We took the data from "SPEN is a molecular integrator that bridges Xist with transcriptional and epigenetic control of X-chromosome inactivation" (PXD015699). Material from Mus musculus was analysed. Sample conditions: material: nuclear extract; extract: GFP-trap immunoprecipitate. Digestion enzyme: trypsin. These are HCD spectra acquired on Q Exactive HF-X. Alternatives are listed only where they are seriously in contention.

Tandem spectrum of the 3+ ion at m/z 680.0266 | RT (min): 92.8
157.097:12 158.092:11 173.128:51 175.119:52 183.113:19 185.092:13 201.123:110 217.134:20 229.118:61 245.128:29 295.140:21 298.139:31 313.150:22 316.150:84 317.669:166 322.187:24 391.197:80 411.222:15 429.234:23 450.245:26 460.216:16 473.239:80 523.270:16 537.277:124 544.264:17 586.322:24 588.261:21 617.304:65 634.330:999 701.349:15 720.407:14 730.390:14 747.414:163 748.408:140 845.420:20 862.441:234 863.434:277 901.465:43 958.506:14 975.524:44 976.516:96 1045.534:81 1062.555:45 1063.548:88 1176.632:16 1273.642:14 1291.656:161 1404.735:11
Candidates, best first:
1. KFDPFLDLSLDIPSQFR - near certain
PTMs: none; Calculated monoisotopic mass: 2037.0571 Da; Matched intensity: 97%; Backbone bonds with an ion: 12 of 16; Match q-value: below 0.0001; Organism: Mus musculus; Precursor neutral mass: 2037.058 Da; Residues whose order the peaks leave open: K1-D3, P4-L6
Fragment annotation:
157.097 12 int(PS-CO)
158.092 11 y1-NH3+
173.128 51 int(LS-CO)
175.119 52 y1+
183.113 19 int(LS-H2O)
185.092 13 int(PS)
201.123 110 int(LS)
217.134 20 int(PF-CO)
229.118 61 int(LD)
245.128 29 int(PF)
295.140 21 int(PSQ-H2O)
298.139 31 int(DLS-H2O)
313.150 22 int(PSQ)
316.150 84 int(DLS)
317.669 166 y5++
322.187 24 y2+
391.197 80 b3+
411.222 15 n/a
429.234 23 int(LDLS)
450.245 26 y3+
460.216 16 int(PSQF)
473.239 80 int(DPFL)
523.270 16 b9-H2O++
537.277 124 y4+
544.264 17 n/a
586.322 24 int(PFLDL)
588.261 21 n/a
617.304 65 b5-H2O+
634.330 999 y5+
701.349 15 n/a
720.407 14 a6+
730.390 14 b6-H2O+
747.414 163 y6+
748.408 140 b6+
845.420 20 b7-H2O+
862.441 234 y7+
863.434 277 b7+
901.465 43 n/a
958.506 14 b8-H2O+
975.524 44 y8+
976.516 96 b8+
1045.534 81 b9-H2O+
1062.555 45 y9+
1063.548 88 b9+
1176.632 16 b10+
1273.642 14 b11-H2O+
1291.656 161 b11+
1404.735 11 b12+